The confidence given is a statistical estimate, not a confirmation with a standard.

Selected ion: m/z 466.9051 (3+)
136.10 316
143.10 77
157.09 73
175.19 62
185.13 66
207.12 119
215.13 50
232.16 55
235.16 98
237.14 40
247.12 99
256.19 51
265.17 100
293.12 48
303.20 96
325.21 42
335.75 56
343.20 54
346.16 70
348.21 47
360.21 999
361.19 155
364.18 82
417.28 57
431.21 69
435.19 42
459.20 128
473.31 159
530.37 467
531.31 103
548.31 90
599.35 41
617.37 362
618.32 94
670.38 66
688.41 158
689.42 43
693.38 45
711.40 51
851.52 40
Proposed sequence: EYALAYASGIGAGR [almost certain]
Modifications: none | Calculated mass: 1397.6939 Da | Mass error: -0.3 ppm | Backbone bonds with an ion: 11 of 13 | Precursor neutral mass: 1397.693 Da | Residues whose order the peaks leave open: E1-Y2, L4-A5
Peaks accounted for: {"360.21": "y4", "530.37": "y6", "617.37": "y7", "136.10": "imm. Y", "473.31": "y5", "688.41": "y8", "361.19": "y4 isotope", "459.20": "b4-H2O", "531.31": "y6 isotope", "265.17": "a2", "303.20": "y3", "618.32": "y7 isotope", "548.31": "b5", "364.18": "b3", "157.09": "y1-H2O", "346.16": "b3-H2O", "670.38": "y8-H2O", "175.19": "y1", "417.28": "y9-H2O^2", "335.75": "y8-H2O^2", "232.16": "y2", "343.20": "y4-NH3", "711.40": "b6", "215.13": "y2-NH3", "293.12": "b2", "693.38": "b6-H2O", "689.42": "y8 isotope", "435.19": "b8^2", "599.35": "y7-H2O", "237.14": "y5^2"}

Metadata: Sample details: organism: Ruminiclostridium cellulolyticum + Desulfovibrio vulgaris + Methanospirillum hungatei + Methanosaeta concilii; strain: H10 + Hildenborough + JF-1 + GP6; material: cells (quad-culture cell pellet); medium: modified VM medium with 10 g/L cellulose. Protease for the digest: trypsin. For these measurements the instrument was LTQ Orbitrap Elite and fragmentation was done by HCD. The fragment scans are low resolution (about ±0.5 m/z).